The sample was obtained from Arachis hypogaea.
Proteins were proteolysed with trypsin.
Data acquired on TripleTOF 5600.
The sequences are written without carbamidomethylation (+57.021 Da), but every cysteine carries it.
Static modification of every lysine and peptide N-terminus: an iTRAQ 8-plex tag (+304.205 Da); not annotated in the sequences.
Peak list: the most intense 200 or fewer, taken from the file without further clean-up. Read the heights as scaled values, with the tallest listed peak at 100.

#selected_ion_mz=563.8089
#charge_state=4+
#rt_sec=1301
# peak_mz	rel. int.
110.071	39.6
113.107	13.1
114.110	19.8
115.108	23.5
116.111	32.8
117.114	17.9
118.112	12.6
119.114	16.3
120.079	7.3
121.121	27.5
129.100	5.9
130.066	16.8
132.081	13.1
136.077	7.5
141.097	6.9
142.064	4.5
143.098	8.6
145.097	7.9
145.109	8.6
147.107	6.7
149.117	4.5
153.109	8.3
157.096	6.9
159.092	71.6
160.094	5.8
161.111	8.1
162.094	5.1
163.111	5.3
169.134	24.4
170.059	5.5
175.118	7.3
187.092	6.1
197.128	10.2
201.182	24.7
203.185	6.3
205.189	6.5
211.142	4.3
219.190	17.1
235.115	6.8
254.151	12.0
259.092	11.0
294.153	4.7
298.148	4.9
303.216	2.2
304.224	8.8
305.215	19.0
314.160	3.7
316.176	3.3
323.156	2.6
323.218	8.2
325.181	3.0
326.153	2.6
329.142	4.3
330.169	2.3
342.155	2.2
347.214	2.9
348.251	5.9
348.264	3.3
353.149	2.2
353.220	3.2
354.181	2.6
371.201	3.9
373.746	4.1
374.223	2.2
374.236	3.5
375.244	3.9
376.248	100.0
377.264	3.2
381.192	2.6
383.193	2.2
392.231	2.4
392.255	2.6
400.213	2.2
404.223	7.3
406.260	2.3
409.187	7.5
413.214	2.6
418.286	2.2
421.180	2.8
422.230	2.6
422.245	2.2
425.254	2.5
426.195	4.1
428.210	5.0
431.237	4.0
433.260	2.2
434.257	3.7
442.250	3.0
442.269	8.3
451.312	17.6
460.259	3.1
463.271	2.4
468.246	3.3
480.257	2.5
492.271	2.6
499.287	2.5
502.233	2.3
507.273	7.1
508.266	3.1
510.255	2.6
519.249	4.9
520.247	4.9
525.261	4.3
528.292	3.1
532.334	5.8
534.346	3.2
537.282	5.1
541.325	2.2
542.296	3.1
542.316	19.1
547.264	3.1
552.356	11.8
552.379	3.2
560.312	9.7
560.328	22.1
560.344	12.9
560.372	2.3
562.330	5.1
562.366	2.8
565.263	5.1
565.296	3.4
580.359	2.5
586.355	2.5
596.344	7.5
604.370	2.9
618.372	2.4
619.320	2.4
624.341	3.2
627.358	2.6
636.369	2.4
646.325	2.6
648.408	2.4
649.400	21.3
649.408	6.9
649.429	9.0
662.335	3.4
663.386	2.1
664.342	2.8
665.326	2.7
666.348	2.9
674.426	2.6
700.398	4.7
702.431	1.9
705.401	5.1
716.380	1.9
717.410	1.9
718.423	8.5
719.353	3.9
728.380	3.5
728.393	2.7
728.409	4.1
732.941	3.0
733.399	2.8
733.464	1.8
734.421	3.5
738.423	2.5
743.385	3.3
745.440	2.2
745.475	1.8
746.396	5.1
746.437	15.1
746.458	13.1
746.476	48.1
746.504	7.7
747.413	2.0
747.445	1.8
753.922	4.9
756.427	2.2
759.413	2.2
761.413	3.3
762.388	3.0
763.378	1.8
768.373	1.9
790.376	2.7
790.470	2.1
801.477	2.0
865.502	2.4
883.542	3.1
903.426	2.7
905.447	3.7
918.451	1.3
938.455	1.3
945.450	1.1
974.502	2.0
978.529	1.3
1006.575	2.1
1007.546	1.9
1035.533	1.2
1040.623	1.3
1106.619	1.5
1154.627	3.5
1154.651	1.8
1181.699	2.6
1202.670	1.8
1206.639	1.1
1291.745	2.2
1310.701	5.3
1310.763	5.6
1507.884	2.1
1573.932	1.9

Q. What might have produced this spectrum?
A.
#1 APSWPVGVDGVHPPTK: 0.99

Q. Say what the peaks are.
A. {"110.071": "H immonium", "113.107": "reporter", "114.110": "reporter", "115.108": "reporter", "116.111": "reporter", "117.114": "reporter", "118.112": "reporter", "119.114": "reporter", "121.121": "reporter", "129.100": "internal-VG-CO", "157.096": "internal-VG", "159.092": "W immonium", "160.094": "W immonium M+1", "169.134": "internal-PV-CO", "197.128": "internal-PV", "235.115": "internal-HP", "294.153": "internal-GVH", "329.142": "internal-GVDG", "347.214": "y7+++", "348.251": "a1", "373.746": "y4++", "376.248": "b1", "431.237": "internal-VHPP", "433.260": "y5-H2O++", "442.269": "y5++", "451.312": "y1", "525.261": "internal-PVGVDG", "532.334": "a3", "534.346": "y2-H2O", "542.316": "b3-H2O", "552.356": "y2", "560.328": "b3", "627.358": "y9++", "649.408": "y3", "705.401": "y11++", "728.409": "b4-H2O", "746.396": "b4", "746.476": "y4", "753.922": "y12++", "865.502": "y5-H2O", "883.542": "y5", "1154.627": "y8", "1310.763": "y10"}

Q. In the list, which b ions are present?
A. b1, b3 and b4.

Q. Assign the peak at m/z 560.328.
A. m/z 560.328 represents b3, namely the first 3 residues (APS), charge 1+.